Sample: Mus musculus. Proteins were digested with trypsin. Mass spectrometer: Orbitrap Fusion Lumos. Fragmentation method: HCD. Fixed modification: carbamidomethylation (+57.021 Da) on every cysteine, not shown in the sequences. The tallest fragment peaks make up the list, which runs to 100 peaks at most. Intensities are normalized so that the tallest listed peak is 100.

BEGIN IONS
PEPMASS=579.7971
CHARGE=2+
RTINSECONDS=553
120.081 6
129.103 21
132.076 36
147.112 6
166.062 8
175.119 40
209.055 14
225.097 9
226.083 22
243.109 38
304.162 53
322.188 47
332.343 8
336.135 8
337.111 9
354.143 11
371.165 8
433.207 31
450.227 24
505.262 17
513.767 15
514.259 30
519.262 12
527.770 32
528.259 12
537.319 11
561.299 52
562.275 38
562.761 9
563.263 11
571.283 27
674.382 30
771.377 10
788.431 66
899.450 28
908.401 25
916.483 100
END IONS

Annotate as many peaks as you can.
175.119 [y1], 304.162 [y2], 433.207 [y3], 561.299 [y4], 674.382 [y5], 788.431 [y6], 916.483 [y7], 243.109 [b2], 371.165 [b3], 899.450 [y7-NH3], 513.767 [y8-H2O^2], 514.259 [y8-NH3^2], 225.097 [b2-H2O], 226.083 [b2-NH3], 354.143 [b3-NH3], 571.283 [precursor-NH3^2]

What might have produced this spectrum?
NQQNIKEER (0.99)

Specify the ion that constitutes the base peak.
m/z 916.483 is y7: the last 7 residues (QNIKEER), charge 1+.